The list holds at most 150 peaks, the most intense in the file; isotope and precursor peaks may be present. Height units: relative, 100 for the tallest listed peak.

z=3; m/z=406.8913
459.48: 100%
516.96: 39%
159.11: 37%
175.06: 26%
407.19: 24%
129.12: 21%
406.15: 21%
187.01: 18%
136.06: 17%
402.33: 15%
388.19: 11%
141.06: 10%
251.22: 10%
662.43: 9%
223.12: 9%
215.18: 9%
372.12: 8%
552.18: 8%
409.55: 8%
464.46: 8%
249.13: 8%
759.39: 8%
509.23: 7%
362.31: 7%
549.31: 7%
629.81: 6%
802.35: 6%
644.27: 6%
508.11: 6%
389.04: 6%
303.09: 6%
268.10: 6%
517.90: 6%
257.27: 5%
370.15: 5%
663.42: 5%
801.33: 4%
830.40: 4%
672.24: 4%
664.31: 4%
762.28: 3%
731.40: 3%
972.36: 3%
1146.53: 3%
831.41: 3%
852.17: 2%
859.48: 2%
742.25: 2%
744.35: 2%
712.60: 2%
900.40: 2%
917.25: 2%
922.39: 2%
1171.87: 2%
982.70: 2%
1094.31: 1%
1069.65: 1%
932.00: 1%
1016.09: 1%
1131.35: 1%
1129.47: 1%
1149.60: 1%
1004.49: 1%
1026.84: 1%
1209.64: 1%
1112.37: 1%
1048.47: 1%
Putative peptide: DADVRLFQVR, 99%
Modifications: none
Elemental formula: C53H87N17O16
Calculated monoisotopic mass: 1217.6517 Da
Share of listed intensity explained: 47%
Bonds covered: 7 of 9
Order taken from the database: V4-R5, Q8-V9
Fragment matches: 159.11 is a2, 175.06 is y1, 187.01 is b2, 402.33 is y3, 459.48 is y7^2+, 516.96 is y8^2+, 549.31 is y4, 552.18 is y9^2+, 662.43 is y5, 663.42 is y5 M+1

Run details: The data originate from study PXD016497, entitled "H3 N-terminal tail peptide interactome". Origin (species): Xenopus laevis. Recorded for this sample: material: egg extract; extract: biotinylated H3.3 N-terminal tail peptide pull-down, streptavidin beads. The protease here was trypsin. Spectra were acquired by HCD fragmentation; the instrument was Orbitrap Fusion. Low-resolution MS/MS; allow 0.5 m/z on fragment masses.